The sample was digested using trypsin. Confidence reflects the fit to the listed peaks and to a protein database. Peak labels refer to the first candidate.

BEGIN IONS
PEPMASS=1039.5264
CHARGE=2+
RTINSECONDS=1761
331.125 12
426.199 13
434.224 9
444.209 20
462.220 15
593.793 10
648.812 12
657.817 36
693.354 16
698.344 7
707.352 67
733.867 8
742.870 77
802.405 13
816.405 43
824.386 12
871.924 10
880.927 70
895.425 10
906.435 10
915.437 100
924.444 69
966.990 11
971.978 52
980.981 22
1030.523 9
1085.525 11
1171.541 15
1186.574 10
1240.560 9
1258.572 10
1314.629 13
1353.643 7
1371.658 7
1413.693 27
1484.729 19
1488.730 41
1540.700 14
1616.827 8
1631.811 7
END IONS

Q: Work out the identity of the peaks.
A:
331.13,b4-H2O
434.22,a5
444.21,b5-H2O
462.22,b5
593.79,b12(2+)
648.81,b13-H2O(2+)
657.82,b13(2+)
698.34,b14-H2O(2+)
707.35,b14(2+)
733.87,b15-H2O(2+)
742.87,b15(2+)
816.41,b16(2+)
871.92,b17-H2O(2+)
880.93,b17(2+)
915.44,b18-H2O(2+)
924.44,b18(2+)
971.98,b19-H2O(2+)
980.98,b19(2+)
1030.52,precursor-H2O(2+)
1085.53,b11
1186.57,b12
1314.63,b13
1413.69,b14
1484.73,b15
1488.73,y14
1616.83,y15
1631.81,b16

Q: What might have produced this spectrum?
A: SSSSLKPSSSHTQVAFESIV [0.99]

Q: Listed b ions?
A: b5, b11, b12, b13, b14, b15, b16, b17, b18 and b19.